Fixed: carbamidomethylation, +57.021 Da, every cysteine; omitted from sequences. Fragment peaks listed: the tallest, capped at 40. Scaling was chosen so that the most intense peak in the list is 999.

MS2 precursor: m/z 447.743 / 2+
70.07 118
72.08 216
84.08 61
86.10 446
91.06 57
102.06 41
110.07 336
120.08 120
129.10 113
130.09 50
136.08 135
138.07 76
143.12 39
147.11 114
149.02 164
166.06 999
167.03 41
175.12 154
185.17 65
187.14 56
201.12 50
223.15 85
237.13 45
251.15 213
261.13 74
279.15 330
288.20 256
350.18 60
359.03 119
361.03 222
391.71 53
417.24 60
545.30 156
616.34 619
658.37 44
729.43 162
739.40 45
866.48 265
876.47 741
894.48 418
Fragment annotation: {"175.12": "y1", "288.20": "y2", "417.24": "y3", "545.30": "y4", "616.34": "y5", "729.43": "y6", "166.06": "b1", "279.15": "b2", "350.18": "b3", "261.13": "b2-H2O", "138.07": "a1", "251.15": "a2", "894.48": "precursor", "86.10": "imm. L/I", "102.06": "imm. E", "110.07": "imm. H"}
Rank 1: (fo)-HLAQELR
Chance of being right: 90%
Mods: formylation on the N-terminus; Formula: C38H63N13O12; Theoretical neutral mass: 893.4719 Da; Cleavages seen: 6 of 6; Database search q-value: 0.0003; Neutral mass: 893.471 Da; Residues the ladder does not order: none

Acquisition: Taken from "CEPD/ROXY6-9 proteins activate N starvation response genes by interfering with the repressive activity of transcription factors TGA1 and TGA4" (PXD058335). Organism(s): Arabidopsis thaliana. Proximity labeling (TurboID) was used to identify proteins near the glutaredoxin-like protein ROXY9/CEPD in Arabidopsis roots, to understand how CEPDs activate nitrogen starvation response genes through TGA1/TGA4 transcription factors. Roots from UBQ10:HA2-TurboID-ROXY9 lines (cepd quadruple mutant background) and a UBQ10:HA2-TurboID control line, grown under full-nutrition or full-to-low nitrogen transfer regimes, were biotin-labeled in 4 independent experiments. The sample: strain: Col-0; material: root; treatment: biotin 150 µM, 1 h; extract: streptavidin pull-down of biotinylated proteins. Digestion protease: trypsin. Tandem mass spectra were obtained on Q Exactive HF. Note that fragments of known charge are reported as if singly charged.